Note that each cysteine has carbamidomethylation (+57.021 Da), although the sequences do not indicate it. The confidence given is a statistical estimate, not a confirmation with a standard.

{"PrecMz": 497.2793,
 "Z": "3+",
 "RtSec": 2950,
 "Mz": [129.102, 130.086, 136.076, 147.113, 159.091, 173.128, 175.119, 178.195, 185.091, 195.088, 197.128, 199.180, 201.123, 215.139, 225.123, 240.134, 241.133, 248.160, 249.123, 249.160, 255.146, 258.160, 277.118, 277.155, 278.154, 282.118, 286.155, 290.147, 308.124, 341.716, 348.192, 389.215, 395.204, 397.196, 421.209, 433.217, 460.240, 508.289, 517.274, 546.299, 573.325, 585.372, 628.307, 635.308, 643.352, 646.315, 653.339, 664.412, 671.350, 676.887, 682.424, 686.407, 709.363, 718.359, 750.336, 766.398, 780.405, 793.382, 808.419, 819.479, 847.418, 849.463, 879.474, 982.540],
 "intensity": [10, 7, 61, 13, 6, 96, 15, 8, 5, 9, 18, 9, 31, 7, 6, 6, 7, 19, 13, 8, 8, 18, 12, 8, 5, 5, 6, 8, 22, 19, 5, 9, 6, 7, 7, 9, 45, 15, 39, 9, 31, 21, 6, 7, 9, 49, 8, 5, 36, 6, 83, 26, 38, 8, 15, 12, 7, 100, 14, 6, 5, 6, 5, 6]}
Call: HGSIIYHPSLLPR, fairly confident, 90%; else HGSIIYHPSILPR, doubtful, 5%
Precursor mass error: -2.7 ppm
Intensity explained: 28%
Precursor neutral mass: 1488.816 Da
Order taken from the database: S9-P12
Fragment assignments (first sequence): immonium Y (136.076); y1 (175.119); b2 (195.088); y2-NH3 (255.146); b3 (282.118); y6(2+) (341.716); b4 (395.204); b5 (508.289); y5 (585.372); a6 (643.352); b6-H2O (653.339); y6-H2O (664.412); b6 (671.350); y12(2+) (676.887); y6 (682.424); y7 (819.479); y8 (982.540)
Another precursor seems to contribute: SGYLLPDTK, 2+, precursor 497.26. Ions: y1 (147.113); y2 (248.160); b3 (308.124); b4 (421.209); y4 (460.240); y5 (573.325); y6 (686.407); b8 (847.418)

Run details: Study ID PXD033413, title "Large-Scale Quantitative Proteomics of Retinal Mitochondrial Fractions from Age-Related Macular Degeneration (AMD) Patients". Sample organism: Homo sapiens. Experimental condition: material: retinal pigment epithelium, organelle-enriched fraction; clinical group: no AMD (Minnesota Grading System stage 1). Proteins were subjected to digestion with trypsin. The spectra were recorded on Orbitrap Fusion Lumos.